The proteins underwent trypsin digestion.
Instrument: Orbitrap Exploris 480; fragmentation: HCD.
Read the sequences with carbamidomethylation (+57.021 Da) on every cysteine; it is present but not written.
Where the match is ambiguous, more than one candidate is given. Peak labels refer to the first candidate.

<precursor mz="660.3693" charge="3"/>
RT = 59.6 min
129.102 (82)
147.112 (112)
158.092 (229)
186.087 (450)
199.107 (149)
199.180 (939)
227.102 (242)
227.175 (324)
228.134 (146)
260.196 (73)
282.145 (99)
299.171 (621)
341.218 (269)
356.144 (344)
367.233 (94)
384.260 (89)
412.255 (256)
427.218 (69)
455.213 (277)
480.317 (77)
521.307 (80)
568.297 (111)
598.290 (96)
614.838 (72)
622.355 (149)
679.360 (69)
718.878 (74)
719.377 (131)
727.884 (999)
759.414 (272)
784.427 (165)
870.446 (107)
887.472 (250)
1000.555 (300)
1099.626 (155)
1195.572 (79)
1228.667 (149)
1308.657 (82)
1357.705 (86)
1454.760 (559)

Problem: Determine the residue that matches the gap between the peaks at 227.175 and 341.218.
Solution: Here the gap is 114.043, a match for asparagine (N) with its residue mass of 114.043.

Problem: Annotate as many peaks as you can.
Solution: 147.112 = y_1, 260.196 = y_2, 521.307 = y_4, 622.355 = y_5, 759.414 = y_6, 887.472 = y_7, 1000.555 = y_8, 1099.626 = y_9, 1228.667 = y_10, 614.838 = y_10++, 1357.705 = y_11, 679.360 = y_11++, 1454.760 = y_12, 727.884 = y_12++, 784.427 = y_13++, 227.175 = b_2, 341.218 = b_3, 412.255 = b_4, 129.102 = y_1-H2O, 870.446 = y_7-NH3, 718.878 = y_12-H2O++, 719.377 = y_12-NH3++, 199.180 = a_2, 384.260 = a_4, 158.092 = internal-NA-CO, 186.087 = internal-NA, 199.107 = internal-PE-CO, 227.102 = internal-PE, 228.134 = internal-LN, 299.171 = internal-LNA, 356.144 = internal-PEE, 455.213 = internal-PEEV, 568.297 = internal-PEEVI

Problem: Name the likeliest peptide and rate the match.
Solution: LLNALPEEVIQHTFNLK (confidence 99%)

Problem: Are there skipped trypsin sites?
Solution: There are none.

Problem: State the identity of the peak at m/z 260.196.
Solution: At m/z 260.196 the ion is y_2, which denotes the last 2 residues (LK), charge 1+.

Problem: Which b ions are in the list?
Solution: b2, b3 and b4.

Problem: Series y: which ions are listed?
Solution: y1, y2, y4, y5, y6, y7, y8, y9, y10, y11, y12 and y13.